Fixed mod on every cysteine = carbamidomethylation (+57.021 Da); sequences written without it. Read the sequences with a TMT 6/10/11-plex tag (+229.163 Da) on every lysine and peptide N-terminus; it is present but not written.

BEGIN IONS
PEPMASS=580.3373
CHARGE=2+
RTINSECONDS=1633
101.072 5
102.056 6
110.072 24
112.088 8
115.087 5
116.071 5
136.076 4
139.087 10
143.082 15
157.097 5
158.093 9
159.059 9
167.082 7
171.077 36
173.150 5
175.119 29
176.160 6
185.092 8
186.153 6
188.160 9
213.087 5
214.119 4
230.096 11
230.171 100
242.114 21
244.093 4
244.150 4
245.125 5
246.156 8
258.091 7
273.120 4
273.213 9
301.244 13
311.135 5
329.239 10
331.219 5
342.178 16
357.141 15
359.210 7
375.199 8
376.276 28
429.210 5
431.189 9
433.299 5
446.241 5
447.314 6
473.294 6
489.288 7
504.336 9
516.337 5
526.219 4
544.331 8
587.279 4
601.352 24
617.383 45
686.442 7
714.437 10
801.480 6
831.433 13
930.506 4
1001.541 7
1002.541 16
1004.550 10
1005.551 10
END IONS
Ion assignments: y1 at 175.119 | y4 at 446.241 | y9 at 831.433 | b1 at 329.239 | b3 at 473.294 | b4 at 544.331 | b5 at 601.352 | b6 at 714.437 | y1-NH3 at 158.093 | y2-NH3 at 245.125 | y3-NH3 at 342.178 | y4-NH3 at 429.210 | a1 at 301.244 | a4 at 516.337 | a6 at 686.442 | internal SGAG at 273.120 | imm. R-NH3 at 112.088 | whole tag at 230.171
Proposed peptide: VSGAGLSPSR (99%)
PTMs: only the fixed ones
Chemical formula: C46[13C]4H87N14[15N]O16
Calculated monoisotopic mass: 1158.6560 Da
Matched intensity: 38%
Cleavages seen: 6 of 9
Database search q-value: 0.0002
Protein's organism: Mus musculus
Precursor neutral mass: 1158.660 Da

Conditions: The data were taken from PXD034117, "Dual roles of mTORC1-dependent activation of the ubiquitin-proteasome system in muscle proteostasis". The sample derives from Mus musculus. Conditions of this sample: material: skeletal muscle. enzyme=trypsin. Spectrometer: Q Exactive HF.